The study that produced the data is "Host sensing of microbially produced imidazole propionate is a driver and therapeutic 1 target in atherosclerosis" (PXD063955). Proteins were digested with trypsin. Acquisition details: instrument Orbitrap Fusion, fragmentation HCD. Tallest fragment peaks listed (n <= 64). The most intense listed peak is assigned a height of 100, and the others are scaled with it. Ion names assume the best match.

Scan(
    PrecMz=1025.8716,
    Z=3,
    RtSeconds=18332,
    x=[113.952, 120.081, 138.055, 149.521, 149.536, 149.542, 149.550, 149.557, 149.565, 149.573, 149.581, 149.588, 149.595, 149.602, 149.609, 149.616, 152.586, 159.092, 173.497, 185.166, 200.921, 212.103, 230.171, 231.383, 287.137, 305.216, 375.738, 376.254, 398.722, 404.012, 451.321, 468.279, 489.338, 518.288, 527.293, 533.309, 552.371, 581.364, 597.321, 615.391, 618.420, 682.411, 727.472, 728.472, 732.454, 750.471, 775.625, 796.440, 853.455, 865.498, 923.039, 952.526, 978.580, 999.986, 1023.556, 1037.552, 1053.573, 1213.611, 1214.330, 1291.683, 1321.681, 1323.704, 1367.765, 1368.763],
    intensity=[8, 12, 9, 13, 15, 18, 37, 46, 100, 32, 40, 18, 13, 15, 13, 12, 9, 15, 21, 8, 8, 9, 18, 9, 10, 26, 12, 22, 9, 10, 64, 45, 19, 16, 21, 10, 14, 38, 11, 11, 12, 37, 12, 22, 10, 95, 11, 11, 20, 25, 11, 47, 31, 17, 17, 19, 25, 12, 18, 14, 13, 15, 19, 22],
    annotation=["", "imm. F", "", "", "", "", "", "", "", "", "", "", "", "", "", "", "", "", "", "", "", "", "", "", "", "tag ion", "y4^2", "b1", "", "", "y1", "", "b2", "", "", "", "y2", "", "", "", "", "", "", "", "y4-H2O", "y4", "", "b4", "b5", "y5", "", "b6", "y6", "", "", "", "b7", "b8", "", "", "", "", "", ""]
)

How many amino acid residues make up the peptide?
Residue count: 23.

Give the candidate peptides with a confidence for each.
(tmtpro)-ALFC(cam)GVTC(cam)ALDSDGNLVLDPTTK(tmtpro), 99%

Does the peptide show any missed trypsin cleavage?
Zero.

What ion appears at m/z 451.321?
m/z 451.321, ion y1, the last residue (K), charge 1+.